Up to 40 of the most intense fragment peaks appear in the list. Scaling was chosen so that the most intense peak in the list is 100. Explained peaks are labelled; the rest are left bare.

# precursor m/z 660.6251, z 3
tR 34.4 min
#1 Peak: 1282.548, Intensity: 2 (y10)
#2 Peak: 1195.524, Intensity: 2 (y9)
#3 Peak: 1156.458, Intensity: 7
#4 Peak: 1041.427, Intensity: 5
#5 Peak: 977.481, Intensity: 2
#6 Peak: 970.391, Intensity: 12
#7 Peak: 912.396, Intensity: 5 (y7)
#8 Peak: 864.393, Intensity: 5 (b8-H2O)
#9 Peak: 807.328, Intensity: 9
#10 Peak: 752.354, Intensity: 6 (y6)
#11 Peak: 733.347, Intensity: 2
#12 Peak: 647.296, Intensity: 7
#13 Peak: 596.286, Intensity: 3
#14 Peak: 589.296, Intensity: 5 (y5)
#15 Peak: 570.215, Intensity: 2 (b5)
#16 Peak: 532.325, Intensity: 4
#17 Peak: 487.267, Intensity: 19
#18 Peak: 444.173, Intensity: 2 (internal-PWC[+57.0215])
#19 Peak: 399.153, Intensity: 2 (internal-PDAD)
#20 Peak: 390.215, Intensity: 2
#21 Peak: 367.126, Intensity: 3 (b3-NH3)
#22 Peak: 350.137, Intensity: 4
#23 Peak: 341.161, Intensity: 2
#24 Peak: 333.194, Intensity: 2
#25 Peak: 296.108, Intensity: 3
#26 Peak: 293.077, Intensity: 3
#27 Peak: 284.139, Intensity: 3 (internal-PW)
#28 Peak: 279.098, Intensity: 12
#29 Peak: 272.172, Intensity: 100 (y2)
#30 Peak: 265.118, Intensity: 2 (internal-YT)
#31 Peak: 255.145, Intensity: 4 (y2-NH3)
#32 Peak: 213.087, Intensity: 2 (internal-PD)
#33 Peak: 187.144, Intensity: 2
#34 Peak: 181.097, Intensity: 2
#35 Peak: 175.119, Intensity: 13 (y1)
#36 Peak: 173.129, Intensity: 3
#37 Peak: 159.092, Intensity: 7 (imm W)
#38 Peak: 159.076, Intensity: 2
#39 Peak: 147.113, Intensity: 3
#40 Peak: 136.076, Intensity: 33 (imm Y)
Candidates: {"[+57.0215]-NPDADKSPWC[+57.0215]YTTDPR": "moderate, 70%", "none of these": "very low, 30%"}
Precursor neutral mass: 1978.853 Da

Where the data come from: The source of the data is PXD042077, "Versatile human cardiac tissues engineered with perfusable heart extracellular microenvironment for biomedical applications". The material is from Sus scrofa domesticus. Proteins were subjected to digestion with trypsin. The measurements used Q Exactive HF as the mass spectrometer and HCD for fragmentation.